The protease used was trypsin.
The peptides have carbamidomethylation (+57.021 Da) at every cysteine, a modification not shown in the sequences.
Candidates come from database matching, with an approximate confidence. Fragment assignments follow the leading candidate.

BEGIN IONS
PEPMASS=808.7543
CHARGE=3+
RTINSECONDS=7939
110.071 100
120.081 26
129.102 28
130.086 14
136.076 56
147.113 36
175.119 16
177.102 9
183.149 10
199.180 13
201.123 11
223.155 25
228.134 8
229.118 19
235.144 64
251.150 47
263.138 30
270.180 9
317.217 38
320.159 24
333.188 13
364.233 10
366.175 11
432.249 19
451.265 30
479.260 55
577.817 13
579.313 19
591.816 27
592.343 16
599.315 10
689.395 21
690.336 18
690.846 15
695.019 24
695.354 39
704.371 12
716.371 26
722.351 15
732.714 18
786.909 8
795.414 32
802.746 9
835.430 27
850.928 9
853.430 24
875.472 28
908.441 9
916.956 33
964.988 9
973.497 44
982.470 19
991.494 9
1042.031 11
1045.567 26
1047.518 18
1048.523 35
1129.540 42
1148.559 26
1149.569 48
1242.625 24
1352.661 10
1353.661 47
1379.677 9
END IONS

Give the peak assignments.
- H immonium, 110.07
- F immonium, 120.08
- y1-H2O, 129.10
- y1-NH3, 130.09
- y1, 147.11
- a2, 201.12
- int. IH-CO, 223.16
- int. IN, 228.13
- b2, 229.12
- int. IH, 251.15
- y3, 317.22
- int. IHI, 364.23
- int. DIH, 366.18
- a4, 451.27
- b4, 479.26
- y5, 579.31
- b10++, 591.82
- b5, 592.34
- y17+++, 695.02
- y17+++ isotope, 695.35
- y6, 716.37
- y18+++, 732.71
- y13++, 795.41
- precursor-H2O+++, 802.75
- b7, 835.43
- y14-H2O++, 850.93
- y7, 853.43
- y15-NH3++, 908.44
- y15++, 916.96
- y16-NH3++, 964.99
- y16++, 973.50
- y8, 982.47
- y17++, 1042.03
- b9, 1045.57
- y9, 1129.54
- y10, 1242.63
- y11, 1379.68

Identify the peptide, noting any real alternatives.
IDIHINEPLHLFEHHFDGIK (confidence 0.90) or IDLHINEPLHLFEHHFDGIK (confidence 0.05)